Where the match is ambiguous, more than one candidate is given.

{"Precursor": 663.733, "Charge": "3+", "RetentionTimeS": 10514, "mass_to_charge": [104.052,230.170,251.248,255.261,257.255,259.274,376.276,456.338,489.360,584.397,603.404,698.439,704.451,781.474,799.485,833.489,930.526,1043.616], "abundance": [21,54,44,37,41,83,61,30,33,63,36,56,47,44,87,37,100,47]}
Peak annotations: y1 +K(tmt) (376.276), y2 +L (489.360), y3 +N (603.404), y4 +T (704.451), y5 +E (833.489), b2 +(tmt)-LL (456.338), b3 +Q (584.397), b4 +N (698.439), b5 +T (799.485), b6 +M (930.526), b7 +L (1043.616), b5-H2O (781.474), immonium M (104.052), whole tag (230.170)
Best match: (tmt)-LLQNTMLIETNLK(tmt)
Probability: 99%
Modified residues: a TMT 6/10/11-plex tag on the N-terminus and a TMT 6/10/11-plex tag on K13 | Calculated mass: 1988.1746 Da | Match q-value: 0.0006 | Neutral mass: 1988.177 Da | Stretches of unproven order: L1-L2

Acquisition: Biological source: Mytilus galloprovincialis. Digest: trypsin. Measured on LTQ Orbitrap Elite.